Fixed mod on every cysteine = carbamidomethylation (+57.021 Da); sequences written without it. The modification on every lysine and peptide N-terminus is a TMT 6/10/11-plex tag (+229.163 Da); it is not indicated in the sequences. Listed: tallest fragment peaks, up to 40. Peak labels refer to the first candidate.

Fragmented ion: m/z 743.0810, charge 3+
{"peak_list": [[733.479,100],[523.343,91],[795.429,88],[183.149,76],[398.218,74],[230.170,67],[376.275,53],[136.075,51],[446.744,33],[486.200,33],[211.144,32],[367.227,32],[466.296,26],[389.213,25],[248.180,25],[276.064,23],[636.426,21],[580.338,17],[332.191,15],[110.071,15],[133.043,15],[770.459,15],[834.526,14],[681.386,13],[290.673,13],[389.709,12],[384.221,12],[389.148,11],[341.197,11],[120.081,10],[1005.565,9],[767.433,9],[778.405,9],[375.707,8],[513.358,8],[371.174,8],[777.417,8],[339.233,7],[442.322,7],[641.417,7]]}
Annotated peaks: imm H 110.071 | imm F 120.081 | imm C(cam) 133.043 | int. PL-CO 183.149 | int. PL 211.144 | tag ion 230.170 | int. CD 276.064 | b3²⁺ 290.673 | b4-H2O²⁺ 332.191 | a1 339.233 | b4²⁺ 341.197 | b1 367.227 | int. PLC 371.174 | y1 376.275 | int. LCD 389.148 | b5-H2O²⁺ 389.213 | b5-NH3²⁺ 389.709 | b5²⁺ 398.218 | b6²⁺ 446.744 | b2 466.296 | int. PLCD 486.200 | y2 523.343 | b3 580.338 | y3 636.426 | b4 681.386 | y4 733.479 | a5 767.433 | b5-H2O 777.417 | b5-NH3 778.405 | b5 795.429 | y5 834.526 | b7 1005.565
Suggested sequence: HVNTNPLCDLTPIFK - very strong, 99%
Mods: only the fixed ones
Formula: C95[13C]8H165N23[15N]2O27S
Calculated mass: 2226.2237 Da
Precursor error: -1.1 ppm
Intensity explained: 88%
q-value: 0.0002
Protein: Nuclear pore complex protein Nup50 (Nup50, Q9JIH2)
Protein's organism: Mus musculus
Neutral mass: 2226.221 Da

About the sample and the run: Sample organism: Mus musculus. The sample: material: primary lung fibroblasts; tmt channels: control, hypoosmotic, hyperosmotic, low temperature, high temperature (duplicates) mixed in one run. The enzyme used for digestion was trypsin. Peptides were fragmented with HCD and the spectra were recorded on Q Exactive.